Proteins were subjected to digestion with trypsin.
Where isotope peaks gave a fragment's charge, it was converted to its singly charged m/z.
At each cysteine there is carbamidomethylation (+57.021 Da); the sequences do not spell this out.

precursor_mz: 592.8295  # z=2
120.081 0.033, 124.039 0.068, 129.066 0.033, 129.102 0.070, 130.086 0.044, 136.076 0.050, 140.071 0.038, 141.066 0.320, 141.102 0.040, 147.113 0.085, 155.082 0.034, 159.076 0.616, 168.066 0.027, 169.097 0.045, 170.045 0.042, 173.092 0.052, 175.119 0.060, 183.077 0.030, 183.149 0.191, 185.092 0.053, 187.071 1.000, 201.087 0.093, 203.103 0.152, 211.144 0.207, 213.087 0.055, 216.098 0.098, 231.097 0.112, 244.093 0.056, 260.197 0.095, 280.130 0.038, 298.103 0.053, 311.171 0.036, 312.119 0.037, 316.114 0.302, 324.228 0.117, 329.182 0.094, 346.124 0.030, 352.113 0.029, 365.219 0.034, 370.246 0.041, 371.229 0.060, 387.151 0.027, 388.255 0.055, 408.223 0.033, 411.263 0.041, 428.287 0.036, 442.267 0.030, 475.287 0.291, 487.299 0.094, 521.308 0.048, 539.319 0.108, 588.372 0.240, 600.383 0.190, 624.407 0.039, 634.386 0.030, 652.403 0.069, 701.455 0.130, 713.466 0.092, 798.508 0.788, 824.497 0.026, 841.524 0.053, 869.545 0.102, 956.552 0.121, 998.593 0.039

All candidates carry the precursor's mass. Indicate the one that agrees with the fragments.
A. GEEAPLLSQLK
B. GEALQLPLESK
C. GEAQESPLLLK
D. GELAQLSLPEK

Option: A; peptide: GEEAPLLSQLK.

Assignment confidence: 99%
Peaks accounted for:
mz,ion
187.07,b2
798.51,y7
159.08,a2
316.11,b3
475.29,y4
588.37,y5
211.14,internal-PL
183.15,internal-PL-CO
701.46,y6
324.23,internal-PLL
539.32,internal-PLLSQ
869.55,y8
216.10,internal-SQ
260.20,y2
329.18,internal-LSQ
201.09,internal-EA
147.11,y1
129.10,y1-H2O
652.40,internal-PLLSQL
371.23,y3-NH3
388.26,y3
298.10,b3-H2O
173.09,internal-EA-CO
169.10,internal-AP
130.09,y1-NH3
411.26,internal-PLLS
370.25,y3-H2O
141.10,internal-AP-CO
998.59,y9
311.17,internal-LSQ-H2O
183.08,internal-EA-H2O
442.27,internal-LLSQ
387.15,b4